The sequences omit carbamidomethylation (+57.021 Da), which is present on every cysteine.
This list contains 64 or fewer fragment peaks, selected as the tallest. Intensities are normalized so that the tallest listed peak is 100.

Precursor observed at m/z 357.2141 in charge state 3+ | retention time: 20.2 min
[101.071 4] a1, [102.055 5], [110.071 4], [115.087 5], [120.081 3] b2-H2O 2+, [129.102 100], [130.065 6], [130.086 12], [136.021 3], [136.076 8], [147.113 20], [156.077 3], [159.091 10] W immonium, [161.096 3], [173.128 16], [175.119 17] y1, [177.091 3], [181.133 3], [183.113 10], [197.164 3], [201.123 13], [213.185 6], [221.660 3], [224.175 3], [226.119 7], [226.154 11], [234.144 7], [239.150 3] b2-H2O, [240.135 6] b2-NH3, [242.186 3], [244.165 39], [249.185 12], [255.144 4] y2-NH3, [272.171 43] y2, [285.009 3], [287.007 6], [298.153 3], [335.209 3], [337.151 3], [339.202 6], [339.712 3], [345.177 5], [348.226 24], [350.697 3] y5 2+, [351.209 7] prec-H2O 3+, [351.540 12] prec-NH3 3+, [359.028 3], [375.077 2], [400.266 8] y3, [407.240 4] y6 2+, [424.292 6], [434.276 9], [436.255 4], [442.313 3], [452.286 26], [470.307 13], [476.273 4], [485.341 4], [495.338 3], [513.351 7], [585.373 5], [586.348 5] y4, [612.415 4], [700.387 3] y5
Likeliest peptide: QKLNWKPR (99%)
PTMs: none; Chemical formula: C49H80N16O11; Calculated mass: 1068.6192 Da; Share of listed intensity explained: 22%; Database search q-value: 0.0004; Organism: Homo sapiens; Measured neutral mass: 1068.620 Da

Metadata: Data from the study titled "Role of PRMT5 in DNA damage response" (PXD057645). The sample under study is from Homo sapiens. Recorded for this sample: treatment: untreated. Proteolysis: trypsin. Run on Orbitrap Exploris 240, fragmented with HCD.